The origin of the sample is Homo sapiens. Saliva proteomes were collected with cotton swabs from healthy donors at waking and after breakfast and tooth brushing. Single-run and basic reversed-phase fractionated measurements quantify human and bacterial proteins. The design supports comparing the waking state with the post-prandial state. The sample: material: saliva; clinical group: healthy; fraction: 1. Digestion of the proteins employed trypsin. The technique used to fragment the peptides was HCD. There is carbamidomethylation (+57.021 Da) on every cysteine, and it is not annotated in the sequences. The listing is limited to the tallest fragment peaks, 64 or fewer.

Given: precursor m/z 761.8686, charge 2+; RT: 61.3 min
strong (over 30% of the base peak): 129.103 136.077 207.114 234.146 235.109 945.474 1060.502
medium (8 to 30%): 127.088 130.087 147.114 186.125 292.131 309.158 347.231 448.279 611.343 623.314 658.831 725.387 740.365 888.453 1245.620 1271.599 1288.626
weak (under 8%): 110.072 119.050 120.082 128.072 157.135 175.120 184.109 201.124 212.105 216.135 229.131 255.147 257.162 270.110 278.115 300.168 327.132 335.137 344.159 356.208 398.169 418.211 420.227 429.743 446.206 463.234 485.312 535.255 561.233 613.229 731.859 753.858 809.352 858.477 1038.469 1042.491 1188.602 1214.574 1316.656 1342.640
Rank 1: [+43.0058]-YAGKDGYNYTLSK
Certainty: confident
Matched intensity: 59%; Cleavages seen: 12 of 12; Taxon: Homo sapiens; Neutral mass: 1521.723 Da; Order not fixed by the main ion series: none
Annotation: 129.10 y1-H2O; 130.09 y1-NH3; 136.08 imm. Y; 147.11 y1; 186.13 internal-GK; 201.12 internal-LS; 216.14 y2-H2O; 234.15 y2; 257.16 internal-AGK; 278.12 b2; 335.14 b3; 347.23 y3; 446.21 b4-NH3; 448.28 y4; 463.23 b4; 561.23 b5-NH3; 611.34 y5; 623.31 y11++; 658.83 y12++; 725.39 y6; 888.45 y7; 945.47 y8; 1042.49 y9-H2O; 1060.50 y9; 1188.60 y10; 1245.62 y11; 1316.66 y12